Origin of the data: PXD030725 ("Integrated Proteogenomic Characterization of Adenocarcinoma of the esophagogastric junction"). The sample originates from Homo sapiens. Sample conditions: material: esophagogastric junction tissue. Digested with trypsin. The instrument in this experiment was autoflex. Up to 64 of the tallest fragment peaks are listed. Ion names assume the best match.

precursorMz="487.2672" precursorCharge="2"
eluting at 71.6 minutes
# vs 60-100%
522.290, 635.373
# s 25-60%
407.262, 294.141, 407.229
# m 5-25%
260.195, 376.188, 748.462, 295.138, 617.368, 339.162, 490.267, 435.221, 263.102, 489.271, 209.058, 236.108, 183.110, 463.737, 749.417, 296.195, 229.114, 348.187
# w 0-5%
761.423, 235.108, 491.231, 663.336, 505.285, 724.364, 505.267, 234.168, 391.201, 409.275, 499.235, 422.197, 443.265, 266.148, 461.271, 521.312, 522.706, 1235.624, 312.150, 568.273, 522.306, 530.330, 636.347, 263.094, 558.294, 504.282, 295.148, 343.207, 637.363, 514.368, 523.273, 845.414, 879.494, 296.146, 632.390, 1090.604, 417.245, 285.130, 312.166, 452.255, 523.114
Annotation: y2 +IK = 260.195; y3 +F = 407.262; y4 +D = 522.290; y5 +L = 635.373; y6 +L = 748.462; b3 +(pyro)-ENL = 339.162; b4 +L = 452.255; y4-18 = 504.282; y4-17 = 505.267; y5-18 = 617.368; b2-17 = 209.058; b4-17 = 435.221; DF-28 internal = 235.108; DF internal = 263.102; LDF internal = 376.188; LLDF internal = 489.271
Putative peptide: (pyro)-ENLLDFIK
Certainty: 0.75